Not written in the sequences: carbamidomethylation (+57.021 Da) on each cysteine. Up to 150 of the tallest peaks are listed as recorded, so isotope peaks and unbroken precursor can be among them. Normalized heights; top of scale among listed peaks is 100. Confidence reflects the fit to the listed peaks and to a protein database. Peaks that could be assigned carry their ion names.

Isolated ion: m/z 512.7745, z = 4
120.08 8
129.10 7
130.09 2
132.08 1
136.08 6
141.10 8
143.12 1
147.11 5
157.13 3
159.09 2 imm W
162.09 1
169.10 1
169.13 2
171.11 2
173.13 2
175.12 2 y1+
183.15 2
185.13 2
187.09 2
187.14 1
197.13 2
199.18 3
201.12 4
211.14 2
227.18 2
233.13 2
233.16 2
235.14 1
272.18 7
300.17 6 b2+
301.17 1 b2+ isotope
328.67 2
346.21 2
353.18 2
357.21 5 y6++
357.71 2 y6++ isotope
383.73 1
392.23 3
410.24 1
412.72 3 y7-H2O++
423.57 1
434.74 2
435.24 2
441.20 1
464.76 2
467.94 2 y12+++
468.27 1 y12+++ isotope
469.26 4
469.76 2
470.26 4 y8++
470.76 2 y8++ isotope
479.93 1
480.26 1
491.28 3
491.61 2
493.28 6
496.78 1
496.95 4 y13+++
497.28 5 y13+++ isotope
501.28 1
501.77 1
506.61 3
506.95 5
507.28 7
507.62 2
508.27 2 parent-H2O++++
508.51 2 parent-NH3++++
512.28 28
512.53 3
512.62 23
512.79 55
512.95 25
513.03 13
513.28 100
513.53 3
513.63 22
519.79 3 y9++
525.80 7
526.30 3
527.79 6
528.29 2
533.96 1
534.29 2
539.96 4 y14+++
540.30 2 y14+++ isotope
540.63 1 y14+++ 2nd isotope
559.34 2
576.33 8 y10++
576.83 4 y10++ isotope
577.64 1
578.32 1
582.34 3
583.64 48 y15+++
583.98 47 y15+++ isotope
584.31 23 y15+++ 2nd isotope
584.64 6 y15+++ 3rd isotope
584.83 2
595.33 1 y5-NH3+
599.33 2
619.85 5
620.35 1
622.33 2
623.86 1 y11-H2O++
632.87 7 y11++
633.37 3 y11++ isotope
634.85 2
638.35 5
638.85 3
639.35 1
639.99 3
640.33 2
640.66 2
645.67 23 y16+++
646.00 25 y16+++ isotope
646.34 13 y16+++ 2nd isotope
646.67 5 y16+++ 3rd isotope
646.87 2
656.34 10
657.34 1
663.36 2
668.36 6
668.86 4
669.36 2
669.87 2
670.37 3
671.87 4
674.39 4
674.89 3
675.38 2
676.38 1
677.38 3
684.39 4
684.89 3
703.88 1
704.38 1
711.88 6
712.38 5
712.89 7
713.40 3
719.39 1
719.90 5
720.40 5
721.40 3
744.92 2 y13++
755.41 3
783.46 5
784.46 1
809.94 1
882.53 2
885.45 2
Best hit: LWMESHLIVPETRPSPR
Chance of being right: 99%
Modified residues: none
Elemental formula: C92H146N26O25S
Calculated monoisotopic mass: 2047.0673 Da
Share of listed intensity explained: 32%
Bond coverage: 11 of 16
Residues the ladder does not order: P10-E11, T12-P16

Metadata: Sample conditions: run type: standard. For these spectra the fragmentation method was HCD. Material: synthetic peptides.